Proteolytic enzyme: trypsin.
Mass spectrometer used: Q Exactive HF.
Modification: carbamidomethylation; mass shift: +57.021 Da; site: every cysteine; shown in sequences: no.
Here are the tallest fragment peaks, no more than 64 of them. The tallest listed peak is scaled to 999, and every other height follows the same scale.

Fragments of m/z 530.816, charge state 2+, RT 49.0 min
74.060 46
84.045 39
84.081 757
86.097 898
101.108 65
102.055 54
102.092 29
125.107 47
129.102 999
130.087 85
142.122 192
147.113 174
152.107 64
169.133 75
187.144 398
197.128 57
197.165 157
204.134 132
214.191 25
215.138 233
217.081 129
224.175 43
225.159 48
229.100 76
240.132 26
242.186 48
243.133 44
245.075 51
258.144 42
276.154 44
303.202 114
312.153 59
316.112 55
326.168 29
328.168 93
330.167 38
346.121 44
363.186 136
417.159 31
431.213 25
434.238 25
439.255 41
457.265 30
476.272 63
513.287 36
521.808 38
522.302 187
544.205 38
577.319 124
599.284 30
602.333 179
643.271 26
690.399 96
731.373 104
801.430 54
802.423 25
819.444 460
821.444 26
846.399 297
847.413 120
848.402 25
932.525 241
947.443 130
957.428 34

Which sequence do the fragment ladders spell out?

The precursor appears at m/z 530.816 with charge 2+; its neutral mass is 1059.617 Da.

y ions, from the C-terminus, starting at water plus a proton (19.018):
y1 147.113: +128.095 = K
y2 276.154: +129.041 = E
y3 363.186: +87.032 = S
y4 476.272: +113.086 = L/I
y5 577.319: +101.047 = T
y6 690.399: +113.080 = L/I
y7 819.444: +129.045 = E
y8 932.525: +113.081 = L/I
From the last y ion up to MH+: 128.10 = K

Match: KIEITLSEK, calculated mass 1059.618 Da. The ladders do not distinguish L from I.

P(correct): 99%
Peaks accounted for:
ion	m/z
y1-H2O	129.102
L/I immonium	86.097
K-NH3 immonium	84.081
y7	819.444
y8	932.525
precursor-NH3 2+	522.302
y1	147.113
y3	363.186
y5	577.319
y6	690.399
y1-NH3	130.087
a1	101.108
y4	476.272
y7-H2O	801.430
E immonium	102.055
b2-NH3	225.159
b2	242.186
T immonium	74.060
y2	276.154
b2-H2O	224.175
y2-H2O	258.144
E-H2O immonium	84.045
precursor-H2O 2+	521.808
internal-IEIT	457.265
y7-NH3	802.423
internal-TLSE	431.213
a2	214.191
Probable second peptide in the scan: LTDEAPMVGK, charge 2, m/z 530.77; its peaks: y2 204.134, b2 215.138, y3 303.202, b3 330.167, y6 602.333, y7 731.373, y8 846.399, y9 947.443